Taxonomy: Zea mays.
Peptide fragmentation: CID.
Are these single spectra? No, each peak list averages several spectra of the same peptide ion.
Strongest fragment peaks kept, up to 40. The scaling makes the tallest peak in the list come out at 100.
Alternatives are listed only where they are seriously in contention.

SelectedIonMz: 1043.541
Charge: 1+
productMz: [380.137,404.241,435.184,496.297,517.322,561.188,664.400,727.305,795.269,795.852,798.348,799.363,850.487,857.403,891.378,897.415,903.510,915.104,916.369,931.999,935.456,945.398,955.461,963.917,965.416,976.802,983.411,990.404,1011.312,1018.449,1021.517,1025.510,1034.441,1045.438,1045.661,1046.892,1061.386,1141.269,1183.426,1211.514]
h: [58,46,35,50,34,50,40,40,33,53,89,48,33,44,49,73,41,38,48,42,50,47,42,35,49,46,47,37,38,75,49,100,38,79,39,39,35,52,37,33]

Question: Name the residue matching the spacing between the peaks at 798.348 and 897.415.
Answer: The gap amounts to 99.067; the matching residue is valine (V) at residue mass 99.068.

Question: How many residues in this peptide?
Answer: 9 residues in total.

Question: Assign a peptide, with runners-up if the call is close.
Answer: YSEFLSAVK, confident

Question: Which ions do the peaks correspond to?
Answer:
1025.510: parent-H2O
798.348: b(7)
897.415: b(8)
380.137: b(3)
799.363: b(7) M+1
404.241: y(4)
517.322: y(5)

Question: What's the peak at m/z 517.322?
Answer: m/z: 517.322 | Ion: y(5) | Description: the last 5 residues (LSAVK), charge 1+

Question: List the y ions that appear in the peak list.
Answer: y4 and y5.

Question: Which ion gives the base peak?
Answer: m/z: 1025.510 | Ion: parent-H2O | Description: the whole peptide after loss of water

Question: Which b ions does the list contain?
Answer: b3, b7 and b8.